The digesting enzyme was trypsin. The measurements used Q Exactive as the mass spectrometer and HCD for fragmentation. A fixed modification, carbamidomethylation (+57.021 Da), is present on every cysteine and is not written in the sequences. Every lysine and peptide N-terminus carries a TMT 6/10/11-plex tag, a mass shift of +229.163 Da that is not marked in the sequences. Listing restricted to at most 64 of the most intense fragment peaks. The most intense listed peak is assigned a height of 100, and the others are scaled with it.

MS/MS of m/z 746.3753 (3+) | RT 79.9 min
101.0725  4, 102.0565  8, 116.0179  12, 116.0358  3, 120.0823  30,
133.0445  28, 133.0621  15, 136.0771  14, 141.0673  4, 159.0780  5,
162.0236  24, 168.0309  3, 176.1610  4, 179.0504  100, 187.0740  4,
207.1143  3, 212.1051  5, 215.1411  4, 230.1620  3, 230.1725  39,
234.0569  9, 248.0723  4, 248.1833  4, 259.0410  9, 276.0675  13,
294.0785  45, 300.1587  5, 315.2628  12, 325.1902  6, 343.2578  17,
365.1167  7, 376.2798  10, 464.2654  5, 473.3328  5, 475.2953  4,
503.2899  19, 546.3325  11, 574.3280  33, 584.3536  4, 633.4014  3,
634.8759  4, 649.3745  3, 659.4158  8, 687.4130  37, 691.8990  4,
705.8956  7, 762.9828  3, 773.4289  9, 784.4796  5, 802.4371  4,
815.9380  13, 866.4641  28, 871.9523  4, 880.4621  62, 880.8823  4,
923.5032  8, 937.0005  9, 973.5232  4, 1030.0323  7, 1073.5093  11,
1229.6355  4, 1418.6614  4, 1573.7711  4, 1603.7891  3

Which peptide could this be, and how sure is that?
- LCAIPNLRENYGELADC 0.99

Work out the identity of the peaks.
  179.0504 y1
  294.0785 y2
  365.1167 y3
  343.2578 b1
  503.2899 b2
  574.3280 b3
  687.4130 b4
  584.3536 b8 2+
  705.8956 b10 2+
  815.9380 b12 2+
  880.4621 b13 2+
  937.0005 b14 2+
  1030.0323 b16 2+
  276.0675 y2-H2O
  871.9523 b13-NH3 2+
  315.2628 a1
  475.2953 a2
  546.3325 a3
  659.4158 a4
  159.0780 internal GE-CO
  187.0740 internal GE
  212.1051 internal PN
  300.1587 internal GEL
  325.1902 internal IPN
  102.0565 E immonium
  133.0445 C(cam) immonium
  136.0771 Y immonium
  230.1725 intact tag

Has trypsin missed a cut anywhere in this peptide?
1, C-terminal to R8.

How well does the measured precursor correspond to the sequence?
Using the theoretical m/z of 746.3679, one obtains an error of +9.9 ppm.

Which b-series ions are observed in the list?
b1, b2, b3, b4, b8, b10, b12, b13, b14 and b16.

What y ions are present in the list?
y1, y2 and y3.